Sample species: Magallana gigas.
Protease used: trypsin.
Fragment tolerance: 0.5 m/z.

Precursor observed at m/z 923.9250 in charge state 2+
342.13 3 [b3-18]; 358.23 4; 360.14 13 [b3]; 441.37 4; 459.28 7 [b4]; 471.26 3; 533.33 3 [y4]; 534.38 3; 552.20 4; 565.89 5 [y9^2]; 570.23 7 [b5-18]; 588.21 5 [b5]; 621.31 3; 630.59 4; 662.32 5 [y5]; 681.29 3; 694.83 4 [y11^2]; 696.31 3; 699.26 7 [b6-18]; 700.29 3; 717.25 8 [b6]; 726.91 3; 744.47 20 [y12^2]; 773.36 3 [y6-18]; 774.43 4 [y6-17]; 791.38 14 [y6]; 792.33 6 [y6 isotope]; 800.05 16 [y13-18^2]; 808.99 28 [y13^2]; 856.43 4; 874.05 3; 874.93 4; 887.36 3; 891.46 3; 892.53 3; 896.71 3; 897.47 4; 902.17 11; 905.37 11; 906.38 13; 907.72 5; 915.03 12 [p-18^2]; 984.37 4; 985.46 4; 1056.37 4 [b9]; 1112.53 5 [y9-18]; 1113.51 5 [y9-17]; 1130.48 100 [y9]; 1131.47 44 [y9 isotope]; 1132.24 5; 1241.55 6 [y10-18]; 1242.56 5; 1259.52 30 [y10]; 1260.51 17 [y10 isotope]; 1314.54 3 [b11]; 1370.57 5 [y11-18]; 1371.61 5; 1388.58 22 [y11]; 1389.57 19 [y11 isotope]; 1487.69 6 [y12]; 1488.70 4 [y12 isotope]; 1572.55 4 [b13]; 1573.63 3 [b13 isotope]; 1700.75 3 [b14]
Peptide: TEEVEEPLEEEEEKK
Match confidence: 0.99
Mods: none | Formula: C77H123N17O35 | Explained intensity: 78% | Cleavages seen: 10 of 14 | Order not fixed by the main ion series: T1-E2, P7-E9